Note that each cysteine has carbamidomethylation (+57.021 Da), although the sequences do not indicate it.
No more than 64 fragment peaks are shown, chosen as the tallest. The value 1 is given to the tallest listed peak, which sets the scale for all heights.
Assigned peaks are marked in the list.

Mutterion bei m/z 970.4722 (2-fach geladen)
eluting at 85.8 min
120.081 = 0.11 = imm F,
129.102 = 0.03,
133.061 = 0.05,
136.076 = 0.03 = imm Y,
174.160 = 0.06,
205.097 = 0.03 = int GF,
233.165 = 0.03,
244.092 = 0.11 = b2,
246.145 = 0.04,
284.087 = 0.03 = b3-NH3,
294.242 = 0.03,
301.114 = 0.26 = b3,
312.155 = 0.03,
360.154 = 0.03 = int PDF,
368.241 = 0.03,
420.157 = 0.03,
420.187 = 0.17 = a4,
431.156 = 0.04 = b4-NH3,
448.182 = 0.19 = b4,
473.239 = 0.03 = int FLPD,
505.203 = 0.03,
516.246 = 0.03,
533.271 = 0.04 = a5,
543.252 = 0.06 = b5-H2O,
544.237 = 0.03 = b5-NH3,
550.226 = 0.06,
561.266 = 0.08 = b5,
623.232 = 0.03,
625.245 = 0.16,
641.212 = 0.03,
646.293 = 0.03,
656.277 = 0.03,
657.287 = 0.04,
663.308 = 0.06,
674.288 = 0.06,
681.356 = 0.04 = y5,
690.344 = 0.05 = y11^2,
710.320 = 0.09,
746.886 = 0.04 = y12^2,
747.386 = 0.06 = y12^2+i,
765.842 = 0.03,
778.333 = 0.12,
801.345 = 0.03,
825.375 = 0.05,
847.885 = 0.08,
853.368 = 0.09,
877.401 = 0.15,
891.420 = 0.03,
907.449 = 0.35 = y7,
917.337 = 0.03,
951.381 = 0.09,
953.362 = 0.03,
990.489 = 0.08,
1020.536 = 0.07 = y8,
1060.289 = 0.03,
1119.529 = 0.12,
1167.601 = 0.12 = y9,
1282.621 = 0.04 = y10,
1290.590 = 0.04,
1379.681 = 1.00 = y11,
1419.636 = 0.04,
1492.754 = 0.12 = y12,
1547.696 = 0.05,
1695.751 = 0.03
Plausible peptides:
1. DQGFLPDFLPETEYIR, 0.99
Monoisotopic mass: 1938.9363 Da | Precursor error: -3.3 ppm | Share of listed intensity explained: 60% | Bond coverage: 9 of 15 | From protein: Malate synthase (MLS1, Q5APD2) | Residues: 63-78 | Order not fixed by the main ion series: D1-Q2, P10-E11, T12-R16

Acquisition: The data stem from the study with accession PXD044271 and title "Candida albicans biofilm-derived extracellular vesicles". The sample was taken from Candida albicans. Conditions of this sample: strain: SC5314; material: biofilm-derived extracellular vesicles; medium: RPMI 1640 with HEPES; time: 48 h biofilm growth. The protease used was trypsin. Data acquired on Q Exactive HF.